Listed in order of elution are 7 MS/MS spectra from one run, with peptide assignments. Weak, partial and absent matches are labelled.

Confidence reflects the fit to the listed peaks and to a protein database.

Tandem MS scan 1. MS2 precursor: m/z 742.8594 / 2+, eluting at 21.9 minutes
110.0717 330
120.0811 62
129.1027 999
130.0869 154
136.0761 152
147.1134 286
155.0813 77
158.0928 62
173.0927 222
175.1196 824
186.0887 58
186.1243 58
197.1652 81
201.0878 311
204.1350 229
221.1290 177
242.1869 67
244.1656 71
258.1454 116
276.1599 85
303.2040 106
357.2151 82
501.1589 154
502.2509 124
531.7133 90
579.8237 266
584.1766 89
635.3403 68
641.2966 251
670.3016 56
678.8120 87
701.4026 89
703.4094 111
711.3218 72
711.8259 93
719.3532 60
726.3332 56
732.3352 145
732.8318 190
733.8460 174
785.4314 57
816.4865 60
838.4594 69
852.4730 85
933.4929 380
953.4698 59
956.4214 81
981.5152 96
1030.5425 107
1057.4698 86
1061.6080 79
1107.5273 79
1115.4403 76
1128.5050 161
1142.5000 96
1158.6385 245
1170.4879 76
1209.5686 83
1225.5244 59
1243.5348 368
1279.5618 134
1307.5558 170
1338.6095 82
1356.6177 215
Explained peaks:
ion	m/z
y(1)	147.1134
y(2)	276.1599
y(8)	956.4214
y(9)	1057.4698
y(10)	1128.5050
y(11)	1243.5348
y(12)	1356.6177
y(12)^2	678.8120
b(2)	242.1869
b(3)	357.2151
b(11)	1209.5686
b(12)	1338.6095
y(1)-18	129.1027
y(1)-17	130.0869
y(2)-18	258.1454
y(11)-18	1225.5244
y(12)-17^2	670.3016
Possible peptides:
1) KLDATAEELSEEK with a sodium ion in place of a proton (+21.982 Da) (unlocalised): good, 90%

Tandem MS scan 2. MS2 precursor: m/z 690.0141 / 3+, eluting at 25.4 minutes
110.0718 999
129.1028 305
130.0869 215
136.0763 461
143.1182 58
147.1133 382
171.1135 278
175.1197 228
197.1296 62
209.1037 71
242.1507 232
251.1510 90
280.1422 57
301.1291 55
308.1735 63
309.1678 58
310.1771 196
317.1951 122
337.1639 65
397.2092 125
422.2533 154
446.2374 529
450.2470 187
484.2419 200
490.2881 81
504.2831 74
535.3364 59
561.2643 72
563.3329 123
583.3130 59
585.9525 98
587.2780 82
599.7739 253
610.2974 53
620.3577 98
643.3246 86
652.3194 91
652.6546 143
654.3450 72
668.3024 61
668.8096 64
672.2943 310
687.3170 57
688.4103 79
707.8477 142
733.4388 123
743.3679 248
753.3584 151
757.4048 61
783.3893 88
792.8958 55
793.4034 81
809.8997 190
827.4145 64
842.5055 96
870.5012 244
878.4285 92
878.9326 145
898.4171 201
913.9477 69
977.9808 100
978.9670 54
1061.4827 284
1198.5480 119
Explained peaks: no assignments
Possible peptides: unassigned

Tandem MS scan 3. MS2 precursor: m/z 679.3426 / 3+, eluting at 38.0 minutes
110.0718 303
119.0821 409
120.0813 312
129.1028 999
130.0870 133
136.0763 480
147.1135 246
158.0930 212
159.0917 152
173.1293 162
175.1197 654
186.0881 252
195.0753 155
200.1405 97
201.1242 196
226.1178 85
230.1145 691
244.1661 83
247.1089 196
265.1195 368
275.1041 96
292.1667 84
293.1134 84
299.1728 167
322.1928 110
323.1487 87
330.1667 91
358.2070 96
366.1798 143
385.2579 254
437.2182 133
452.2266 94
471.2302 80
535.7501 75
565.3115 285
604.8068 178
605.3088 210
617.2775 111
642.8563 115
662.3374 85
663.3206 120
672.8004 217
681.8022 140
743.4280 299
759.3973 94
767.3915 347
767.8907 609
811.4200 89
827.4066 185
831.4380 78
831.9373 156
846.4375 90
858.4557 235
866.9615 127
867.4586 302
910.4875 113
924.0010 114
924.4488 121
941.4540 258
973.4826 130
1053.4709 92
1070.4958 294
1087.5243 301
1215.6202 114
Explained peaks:
ion	m/z
y(1)	175.1197
y(3)	385.2579
y(7)	743.4280
y(8)	858.4557
y(9)	973.4826
y(10)	1087.5243
y(11)	1215.6202
b(2)	230.1145
y(1)-17	158.0930
y(10)-17	1070.4958
y(10)-17^2	535.7501
int TVE	330.1667
immonium Y	136.0763
Possible peptides:
1) TQVTVEYKNDN(deam)GAMVPIR: good, 90%
Modifications: deamidation on N11 | Calculated mass: 2035.0044 Da | Explained intensity: 29%

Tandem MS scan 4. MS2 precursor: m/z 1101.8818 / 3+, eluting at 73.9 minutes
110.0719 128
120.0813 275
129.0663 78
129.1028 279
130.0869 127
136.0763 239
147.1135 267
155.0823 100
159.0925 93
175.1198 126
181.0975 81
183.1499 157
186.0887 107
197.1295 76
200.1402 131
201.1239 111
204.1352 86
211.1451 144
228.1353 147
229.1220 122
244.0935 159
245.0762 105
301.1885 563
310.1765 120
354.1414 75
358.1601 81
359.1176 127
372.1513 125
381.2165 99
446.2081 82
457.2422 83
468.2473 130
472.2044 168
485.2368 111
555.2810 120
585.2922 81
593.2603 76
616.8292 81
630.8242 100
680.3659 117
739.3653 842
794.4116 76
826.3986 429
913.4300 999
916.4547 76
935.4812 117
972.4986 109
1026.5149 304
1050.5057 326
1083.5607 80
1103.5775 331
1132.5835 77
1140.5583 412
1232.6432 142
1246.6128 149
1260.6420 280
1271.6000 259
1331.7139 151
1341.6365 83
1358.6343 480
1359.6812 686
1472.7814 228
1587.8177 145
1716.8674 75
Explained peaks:
ion	m/z
y(1)	147.1135
y(2)	310.1765
y(3)	381.2165
y(4)	468.2473
y(5)	555.2810
y(7)	739.3653
y(8)	826.3986
y(9)	913.4300
y(10)	1026.5149
y(11)	1140.5583
y(12)	1271.6000
y(13)	1358.6343
b(2)	129.0663
b(3)	186.0887
b(5)	372.1513
b(6)	485.2368
b(9)	935.4812
b(10)	1050.5057
b(12)	1260.6420
b(12)^2	630.8242
b(13)^2	680.3659
b(14)	1472.7814
b(15)	1587.8177
b(15)^2	794.4116
b(16)	1716.8674
b(18)^2	972.4986
y(1)-18	129.1028
y(1)-17	130.0869
b(5)-18	354.1414
a(6)	457.2422
a(12)	1232.6432
int PL-28	183.1499
int NL-28	200.1402
int LS	201.1239
int PL	211.1451
int NL	228.1353
int EN	244.0935
int DE	245.0762
int LDE	358.1601
int NLSM	446.2081
int LDEN	472.2044
int PSSSAY	593.2603
immonium F	120.0813
immonium Y	136.0763
Possible peptides:
1) GAGADIFFRDPLVLDENLSMNISSPSSSAYK as its M+2 isotope: good, 90%
Modifications: none | Calculated mass: 3300.5973 Da | Explained intensity: 73%

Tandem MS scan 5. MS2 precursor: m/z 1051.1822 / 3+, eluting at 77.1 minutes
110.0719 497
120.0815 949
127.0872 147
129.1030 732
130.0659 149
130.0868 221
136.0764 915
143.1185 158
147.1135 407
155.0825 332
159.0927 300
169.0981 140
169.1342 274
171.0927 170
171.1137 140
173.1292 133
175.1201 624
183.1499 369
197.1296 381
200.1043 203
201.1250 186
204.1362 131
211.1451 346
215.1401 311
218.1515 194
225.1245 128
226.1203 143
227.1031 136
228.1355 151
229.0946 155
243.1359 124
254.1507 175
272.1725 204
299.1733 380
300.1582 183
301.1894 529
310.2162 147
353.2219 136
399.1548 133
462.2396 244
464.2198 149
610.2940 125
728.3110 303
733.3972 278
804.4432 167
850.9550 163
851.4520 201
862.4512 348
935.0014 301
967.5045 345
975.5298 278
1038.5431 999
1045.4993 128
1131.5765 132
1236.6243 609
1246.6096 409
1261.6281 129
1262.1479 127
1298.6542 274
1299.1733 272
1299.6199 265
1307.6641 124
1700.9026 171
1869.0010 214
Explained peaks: no assignments
Possible peptides: no confident match

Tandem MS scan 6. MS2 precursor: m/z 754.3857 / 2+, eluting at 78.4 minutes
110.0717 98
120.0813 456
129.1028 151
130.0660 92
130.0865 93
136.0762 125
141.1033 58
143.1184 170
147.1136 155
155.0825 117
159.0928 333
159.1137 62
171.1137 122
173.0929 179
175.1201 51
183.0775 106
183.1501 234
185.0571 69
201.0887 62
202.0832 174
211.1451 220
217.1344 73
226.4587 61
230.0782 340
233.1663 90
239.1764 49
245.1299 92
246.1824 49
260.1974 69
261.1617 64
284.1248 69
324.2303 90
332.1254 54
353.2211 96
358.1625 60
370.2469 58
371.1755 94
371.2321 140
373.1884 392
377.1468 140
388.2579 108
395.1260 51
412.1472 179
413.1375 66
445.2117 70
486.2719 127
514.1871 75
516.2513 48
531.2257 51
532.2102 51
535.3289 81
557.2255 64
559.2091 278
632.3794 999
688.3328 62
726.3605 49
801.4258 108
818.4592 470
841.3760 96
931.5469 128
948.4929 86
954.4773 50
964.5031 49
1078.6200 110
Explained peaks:
ion	m/z
y(1)	147.1136
y(2)	260.1974
y(3)	388.2579
y(4)	535.3289
y(5)	632.3794
y(6)	818.4592
y(7)	931.5469
y(8)	1078.6200
b(2)	201.0887
y(1)-18	129.1028
y(1)-17	130.0865
y(3)-18	370.2469
y(3)-17	371.2321
y(6)-17	801.4258
b(2)-18	183.0775
b(4)-18	412.1472
b(4)-17	413.1375
a(2)	173.0929
int N(deam)N-28	202.0832
int PF-28	217.1344
int N(deam)N	230.0782
int FL-28	233.1663
int PF	245.1299
int FL	261.1617
int PFQ	373.1884
int N(deam)NF	377.1468
int PFQL	486.2719
immonium F	120.0813
immonium W	159.0928
Possible peptides:
1) EAN(deam)NFLWPFQLK: tentative, 60%
2) EANN(deam)FLWPFQLK: tentative, 40%
The doubt is over which residue is modified.

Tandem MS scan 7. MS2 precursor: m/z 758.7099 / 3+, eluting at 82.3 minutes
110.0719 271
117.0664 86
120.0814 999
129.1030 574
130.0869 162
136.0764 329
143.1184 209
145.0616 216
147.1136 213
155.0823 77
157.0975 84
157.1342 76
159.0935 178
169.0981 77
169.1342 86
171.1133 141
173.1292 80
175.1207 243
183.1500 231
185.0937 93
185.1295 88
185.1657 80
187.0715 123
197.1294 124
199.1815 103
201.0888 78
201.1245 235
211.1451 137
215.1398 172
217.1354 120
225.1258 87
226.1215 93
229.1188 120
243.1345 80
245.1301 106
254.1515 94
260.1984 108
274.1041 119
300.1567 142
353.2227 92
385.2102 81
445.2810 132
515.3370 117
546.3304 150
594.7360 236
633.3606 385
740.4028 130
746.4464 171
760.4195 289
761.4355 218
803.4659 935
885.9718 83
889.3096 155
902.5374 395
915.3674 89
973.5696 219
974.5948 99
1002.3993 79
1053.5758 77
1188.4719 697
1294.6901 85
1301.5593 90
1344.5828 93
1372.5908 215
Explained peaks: no assignments
Possible peptides: unassigned

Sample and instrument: The peptides result from digestion with trypsin. The experiment used HCD for fragmentation.